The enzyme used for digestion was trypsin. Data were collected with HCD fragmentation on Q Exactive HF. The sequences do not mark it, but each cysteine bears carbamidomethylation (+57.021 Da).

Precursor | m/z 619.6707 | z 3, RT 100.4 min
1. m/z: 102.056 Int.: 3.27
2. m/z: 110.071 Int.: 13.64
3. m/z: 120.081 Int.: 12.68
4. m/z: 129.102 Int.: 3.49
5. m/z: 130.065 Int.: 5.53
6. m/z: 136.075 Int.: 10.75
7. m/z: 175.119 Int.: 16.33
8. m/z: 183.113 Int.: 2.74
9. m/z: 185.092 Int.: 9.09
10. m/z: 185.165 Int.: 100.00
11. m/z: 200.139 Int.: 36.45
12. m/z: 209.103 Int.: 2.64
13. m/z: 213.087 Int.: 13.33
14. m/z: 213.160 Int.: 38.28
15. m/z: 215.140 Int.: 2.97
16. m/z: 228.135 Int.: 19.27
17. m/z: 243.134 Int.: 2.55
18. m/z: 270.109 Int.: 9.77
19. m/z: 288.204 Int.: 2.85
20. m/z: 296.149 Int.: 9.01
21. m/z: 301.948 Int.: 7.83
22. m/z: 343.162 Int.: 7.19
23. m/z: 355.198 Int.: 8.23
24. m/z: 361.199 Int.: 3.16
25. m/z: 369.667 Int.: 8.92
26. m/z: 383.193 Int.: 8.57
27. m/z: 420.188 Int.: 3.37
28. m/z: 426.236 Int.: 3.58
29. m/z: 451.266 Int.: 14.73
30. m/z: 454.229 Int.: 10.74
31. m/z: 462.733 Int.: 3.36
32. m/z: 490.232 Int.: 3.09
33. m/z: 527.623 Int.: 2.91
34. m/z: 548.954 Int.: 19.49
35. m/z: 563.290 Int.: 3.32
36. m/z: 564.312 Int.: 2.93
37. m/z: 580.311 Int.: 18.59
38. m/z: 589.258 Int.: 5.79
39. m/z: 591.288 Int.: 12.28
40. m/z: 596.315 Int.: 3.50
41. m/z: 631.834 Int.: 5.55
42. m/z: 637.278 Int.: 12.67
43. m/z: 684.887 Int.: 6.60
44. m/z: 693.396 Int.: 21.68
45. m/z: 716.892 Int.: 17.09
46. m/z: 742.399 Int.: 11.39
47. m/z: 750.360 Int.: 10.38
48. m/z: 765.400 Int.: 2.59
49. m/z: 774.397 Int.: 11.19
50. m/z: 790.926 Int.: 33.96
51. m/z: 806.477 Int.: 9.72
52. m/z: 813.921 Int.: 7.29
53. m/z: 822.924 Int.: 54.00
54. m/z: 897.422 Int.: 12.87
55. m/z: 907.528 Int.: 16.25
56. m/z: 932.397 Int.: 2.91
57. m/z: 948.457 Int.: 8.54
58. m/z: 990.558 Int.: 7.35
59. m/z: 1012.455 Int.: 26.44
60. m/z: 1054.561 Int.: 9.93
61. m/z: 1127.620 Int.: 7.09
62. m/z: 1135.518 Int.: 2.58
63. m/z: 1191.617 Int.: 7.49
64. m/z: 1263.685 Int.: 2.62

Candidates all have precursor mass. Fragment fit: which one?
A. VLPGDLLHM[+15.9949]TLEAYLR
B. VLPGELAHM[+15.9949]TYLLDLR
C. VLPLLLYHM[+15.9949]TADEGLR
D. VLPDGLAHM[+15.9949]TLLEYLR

VLPDGLAHM[+15.9949]TLLEYLR, labeled D. Compare the matched b and y ions: 7 for A, 5 for B, 5 for C and 15 for D.

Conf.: 0.99
Labelled peaks: 102.056 (immonium E), 110.071 (immonium H), 136.075 (immonium Y), 175.119 (y_1), 185.092 (PD-28 internal), 185.165 (a_2), 209.103 (AH internal), 213.087 (PD internal), 213.160 (b_2), 215.140 (TL internal), 243.134 (LE internal), 270.109 (PDG internal), 288.204 (y_2), 383.193 (LPDG internal), 451.266 (y_3), 454.229 (PDGLA internal), 548.954 (y_14^3), 563.290 (y_4-17), 564.312 (y_9-64^2), 580.311 (y_4), 591.288 (PDGLAH internal), 596.315 (y_9^2), 631.834 (y_10^2), 684.887 (y_12-64^2), 693.396 (y_5), 716.892 (y_12^2), 742.399 (y_13-64^2), 765.400 (y_13-18^2), 774.397 (y_13^2), 790.926 (y_14-64^2), 806.477 (y_6), 813.921 (y_14-18^2), 822.924 (y_14^2), 907.528 (y_7), 990.558 (y_8-64), 1054.561 (y_8), 1127.620 (y_9-64), 1191.617 (y_9)